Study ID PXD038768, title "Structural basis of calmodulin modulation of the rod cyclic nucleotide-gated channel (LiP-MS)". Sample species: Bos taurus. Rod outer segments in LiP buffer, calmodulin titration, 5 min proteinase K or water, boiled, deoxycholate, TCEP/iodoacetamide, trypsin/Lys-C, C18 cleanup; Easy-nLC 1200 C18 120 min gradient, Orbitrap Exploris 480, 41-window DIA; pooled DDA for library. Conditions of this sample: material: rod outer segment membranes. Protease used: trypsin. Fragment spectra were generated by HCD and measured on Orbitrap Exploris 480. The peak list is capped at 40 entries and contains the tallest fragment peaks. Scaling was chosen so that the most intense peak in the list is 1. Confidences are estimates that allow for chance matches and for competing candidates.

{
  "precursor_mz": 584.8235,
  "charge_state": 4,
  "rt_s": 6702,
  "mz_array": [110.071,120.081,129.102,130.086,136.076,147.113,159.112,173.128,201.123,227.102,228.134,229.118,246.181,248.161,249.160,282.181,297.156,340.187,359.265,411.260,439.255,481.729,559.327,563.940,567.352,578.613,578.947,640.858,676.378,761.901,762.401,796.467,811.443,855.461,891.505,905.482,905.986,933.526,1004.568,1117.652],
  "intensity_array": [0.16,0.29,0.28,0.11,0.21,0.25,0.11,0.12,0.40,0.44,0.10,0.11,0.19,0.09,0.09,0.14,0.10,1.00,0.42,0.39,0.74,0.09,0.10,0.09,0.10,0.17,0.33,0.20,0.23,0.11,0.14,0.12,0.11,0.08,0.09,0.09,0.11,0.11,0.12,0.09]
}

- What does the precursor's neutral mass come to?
  Using (m/z − 1.00728) × 4, the mass is 2335.265 Da.

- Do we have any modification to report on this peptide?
  No modifications to list.

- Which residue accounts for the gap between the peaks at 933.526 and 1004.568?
  Delta = 71.042; match: alanine (A) (residue mass 71.037).

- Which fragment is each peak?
  Imm-H = 110.071, y1-H2O = 129.102, y1-NH3 = 130.086, Imm-Y = 136.076, y1 = 147.113, a2 = 173.128, b2 = 201.123, internal VAG = 228.134, y2 = 248.161, b3-H2O = 282.181, y10^2 = 559.327, y11^2 = 640.858, y12^2 = 676.378, b16-H2O^2 = 761.901, b16-NH3^2 = 762.401, y7 = 796.467, y15^2 = 811.443, y17^2 = 905.482, y17^2 iso1 = 905.986, y8 = 933.526, y9 = 1004.568, y10 = 1117.652

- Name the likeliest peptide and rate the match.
  ISVAGVTSGNVAYLAHAIHQVTK - 99%

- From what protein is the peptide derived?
  Aspartate aminotransferase, mitochondrial (GOT2, P12344), residues 408 to 430.

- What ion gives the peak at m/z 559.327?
  That peak, m/z 559.327, is y10^2: the last 10 residues (LAHAIHQVTK), charge 2+.

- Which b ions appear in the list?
  b2.

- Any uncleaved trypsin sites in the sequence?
  Missed cleavages: none.